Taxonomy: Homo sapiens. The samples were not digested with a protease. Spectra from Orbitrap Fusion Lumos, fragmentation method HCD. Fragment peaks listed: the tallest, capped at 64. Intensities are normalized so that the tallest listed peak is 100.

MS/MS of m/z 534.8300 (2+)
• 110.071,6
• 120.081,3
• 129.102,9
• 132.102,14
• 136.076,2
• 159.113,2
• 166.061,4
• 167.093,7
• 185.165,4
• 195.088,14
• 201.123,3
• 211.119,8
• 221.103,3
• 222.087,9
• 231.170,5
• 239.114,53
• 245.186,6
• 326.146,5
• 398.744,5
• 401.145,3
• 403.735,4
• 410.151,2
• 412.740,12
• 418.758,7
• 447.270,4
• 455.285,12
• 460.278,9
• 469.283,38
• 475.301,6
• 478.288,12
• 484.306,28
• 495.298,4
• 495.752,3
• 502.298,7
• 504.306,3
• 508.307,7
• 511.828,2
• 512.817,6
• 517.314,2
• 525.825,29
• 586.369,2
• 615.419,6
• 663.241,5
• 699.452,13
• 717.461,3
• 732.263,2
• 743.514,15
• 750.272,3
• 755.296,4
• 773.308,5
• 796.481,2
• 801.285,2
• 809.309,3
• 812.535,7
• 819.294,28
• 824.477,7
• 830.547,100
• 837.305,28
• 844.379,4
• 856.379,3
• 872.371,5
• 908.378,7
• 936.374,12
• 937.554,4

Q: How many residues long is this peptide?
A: Its length is 9 residues.

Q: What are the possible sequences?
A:
* THSKRTLLI - 0.99

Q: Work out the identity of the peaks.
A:
* 830.547 = y7
* 239.114 = b2
* 469.283 = b8++
* 525.825 = precursor-H2O++
* 484.306 = y8++
* 743.514 = y6
* 132.102 = y1
* 412.740 = b7++
* 460.278 = b8-H2O++
* 211.119 = a2
* 824.477 = b7
* 812.535 = y7-H2O
* 475.301 = y8-H2O++
* 110.071 = imm H
* 615.419 = y5
* 245.186 = y2
* 326.146 = b3
* 937.554 = b8
* 403.735 = b7-H2O++
* 221.103 = b2-H2O
* 796.481 = a7

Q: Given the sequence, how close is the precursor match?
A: From the calculated m/z, 534.8298, an error of +0.3 ppm follows.

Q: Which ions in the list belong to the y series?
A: y1, y2, y5, y6, y7 and y8.